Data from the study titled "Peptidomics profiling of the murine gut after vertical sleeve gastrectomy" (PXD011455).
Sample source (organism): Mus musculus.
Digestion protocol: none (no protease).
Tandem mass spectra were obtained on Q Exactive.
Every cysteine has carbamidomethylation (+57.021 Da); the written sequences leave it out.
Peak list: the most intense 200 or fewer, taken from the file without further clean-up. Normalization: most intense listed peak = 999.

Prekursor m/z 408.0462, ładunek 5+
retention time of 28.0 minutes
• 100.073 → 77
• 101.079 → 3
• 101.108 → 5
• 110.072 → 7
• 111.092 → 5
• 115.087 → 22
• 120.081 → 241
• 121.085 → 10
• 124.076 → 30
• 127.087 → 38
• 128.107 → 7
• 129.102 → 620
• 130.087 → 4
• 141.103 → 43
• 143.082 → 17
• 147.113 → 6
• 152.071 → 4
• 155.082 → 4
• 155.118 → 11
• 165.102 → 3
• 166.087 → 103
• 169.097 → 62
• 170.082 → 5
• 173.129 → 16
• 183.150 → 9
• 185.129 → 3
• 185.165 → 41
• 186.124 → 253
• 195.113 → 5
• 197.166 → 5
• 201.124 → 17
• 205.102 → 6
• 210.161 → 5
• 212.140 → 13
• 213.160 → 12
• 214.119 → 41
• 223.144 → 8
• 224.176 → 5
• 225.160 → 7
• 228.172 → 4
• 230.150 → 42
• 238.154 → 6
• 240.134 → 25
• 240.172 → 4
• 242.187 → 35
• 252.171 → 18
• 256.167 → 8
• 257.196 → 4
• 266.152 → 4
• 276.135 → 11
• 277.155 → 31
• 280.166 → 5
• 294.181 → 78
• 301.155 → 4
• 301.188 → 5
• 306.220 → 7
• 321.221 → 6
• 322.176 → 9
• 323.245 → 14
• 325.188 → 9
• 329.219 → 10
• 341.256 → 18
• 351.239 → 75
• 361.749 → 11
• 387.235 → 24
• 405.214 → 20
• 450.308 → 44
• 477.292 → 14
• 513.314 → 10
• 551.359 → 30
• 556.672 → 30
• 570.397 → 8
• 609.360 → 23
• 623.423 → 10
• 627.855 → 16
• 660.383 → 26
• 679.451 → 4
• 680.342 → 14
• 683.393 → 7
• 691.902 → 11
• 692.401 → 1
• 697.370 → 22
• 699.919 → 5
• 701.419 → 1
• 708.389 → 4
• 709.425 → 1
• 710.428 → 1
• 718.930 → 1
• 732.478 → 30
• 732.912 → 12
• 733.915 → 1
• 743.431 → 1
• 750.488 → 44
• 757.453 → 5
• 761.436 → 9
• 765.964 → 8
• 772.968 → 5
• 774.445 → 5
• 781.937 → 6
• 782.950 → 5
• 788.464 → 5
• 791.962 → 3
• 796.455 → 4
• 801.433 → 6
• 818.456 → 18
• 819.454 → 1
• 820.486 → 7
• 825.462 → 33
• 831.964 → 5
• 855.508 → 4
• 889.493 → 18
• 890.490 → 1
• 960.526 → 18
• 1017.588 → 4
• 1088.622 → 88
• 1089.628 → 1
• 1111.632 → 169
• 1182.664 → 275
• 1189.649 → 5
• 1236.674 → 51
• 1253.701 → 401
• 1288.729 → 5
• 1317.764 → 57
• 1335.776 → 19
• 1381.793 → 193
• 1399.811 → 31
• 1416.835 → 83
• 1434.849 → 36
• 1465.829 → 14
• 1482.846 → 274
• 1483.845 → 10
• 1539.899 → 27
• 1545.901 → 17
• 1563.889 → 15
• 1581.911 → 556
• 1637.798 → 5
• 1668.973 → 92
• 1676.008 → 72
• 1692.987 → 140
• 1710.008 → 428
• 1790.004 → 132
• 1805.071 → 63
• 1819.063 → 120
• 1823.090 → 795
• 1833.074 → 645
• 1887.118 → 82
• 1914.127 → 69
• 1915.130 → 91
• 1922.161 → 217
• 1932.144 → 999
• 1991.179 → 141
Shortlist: {"NVLKVTKAAGTKKQFQKF": 0.99}
Elemental formula: C94H158N26O24 | Calculated monoisotopic mass: 2035.1942 Da | Mass error: +0.2 ppm | Share of listed intensity explained: 51% | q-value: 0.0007 | Precursor neutral mass: 2035.195 Da
Interpreted peaks: 166.087 is y_1, 294.181 is y_2, 697.370 is y_5, 825.462 is y_6, 1111.632 is y_9, 1182.664 is y_10, 1253.701 is y_11, 1381.793 is y_12, 1482.846 is y_13, 1581.911 is y_14, 1710.008 is y_15, 855.508 is y_15++, 1823.090 is y_16, 1922.161 is y_17, 214.119 is b_2, 277.155 is y_2-NH3, 405.214 is y_3-NH3, 680.342 is y_5-NH3, 1236.674 is y_11-NH3, 1465.829 is y_13-NH3, 1563.889 is y_14-H2O, 782.950 is y_14-NH3++, 1692.987 is y_15-NH3, 1805.071 is y_16-H2O, 186.124 is a_2, 115.087 is internal AA-CO, 143.082 is internal AA, 173.129 is internal VT-CO, 185.165 is internal VL-CO, 201.124 is internal VT, 212.140 is internal TK-H2O, 213.160 is internal VL, 228.172 is internal KV, 230.150 is internal TK, 242.187 is internal LK, 257.196 is internal KK, 276.135 is internal QF, 301.188 is internal TKA, 329.219 is internal KVT, 341.256 is internal VLK, 101.108 is immonium K, 120.081 is immonium F, 121.085 is immonium F isotope, 1483.845 is y_13 isotope